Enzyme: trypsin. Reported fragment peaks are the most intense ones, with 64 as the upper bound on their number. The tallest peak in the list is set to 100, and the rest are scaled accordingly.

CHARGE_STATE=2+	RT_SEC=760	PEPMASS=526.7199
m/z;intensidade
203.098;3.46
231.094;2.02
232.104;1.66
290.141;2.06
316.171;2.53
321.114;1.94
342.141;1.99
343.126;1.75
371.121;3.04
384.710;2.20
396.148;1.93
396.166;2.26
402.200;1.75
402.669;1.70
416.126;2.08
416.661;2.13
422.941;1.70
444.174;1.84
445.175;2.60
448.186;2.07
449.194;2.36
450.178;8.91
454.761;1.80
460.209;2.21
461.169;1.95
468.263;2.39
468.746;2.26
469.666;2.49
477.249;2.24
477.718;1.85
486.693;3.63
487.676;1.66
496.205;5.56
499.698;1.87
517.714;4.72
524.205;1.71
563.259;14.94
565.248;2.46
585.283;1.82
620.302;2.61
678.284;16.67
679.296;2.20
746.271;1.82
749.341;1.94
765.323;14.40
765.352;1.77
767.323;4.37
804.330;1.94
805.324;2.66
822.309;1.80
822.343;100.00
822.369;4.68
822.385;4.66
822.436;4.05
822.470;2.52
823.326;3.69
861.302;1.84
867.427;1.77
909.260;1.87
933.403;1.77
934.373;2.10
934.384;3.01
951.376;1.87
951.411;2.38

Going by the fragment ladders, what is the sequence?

Since the precursor at m/z 526.7199 has charge 2+, its neutral mass is 1051.425 Da.

y series, read from the C-terminus, starting from water plus a proton (19.018):
y2 290.141: +271.123 = a mass that would fit D + R
y3 450.178: +160.037 = C(+57.02)
y4 563.259: +113.081 = L/I
y5 678.284: +115.025 = D
y6 765.323: +87.039 = S
y7 822.343: +57.020 = G
y8 951.376: +129.033 = E
Beyond the last y ion, up to the whole peptide (MH+): 101.06 = T

Combined: TEGSDLC[Carbamidomethyl]<271.123>. These steps give only the mass of each gap. L = Leu or Ile.

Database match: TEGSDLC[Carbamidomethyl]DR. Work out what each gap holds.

271.123: DR, 271.128 by calculation
Calculated mass 1051.424 Da; observed 1051.425 Da.

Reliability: 99%
Ion assignments: b2 = 231.09; y2 = 290.14; y7-18^2 = 402.67; y3 = 450.18; parent-18^2 = 517.71; y4 = 563.26; y5 = 678.28; y6 = 765.32; y7-18 = 804.33; y7-17 = 805.32; y7 = 822.34; y8-17 = 934.37; y8 = 951.38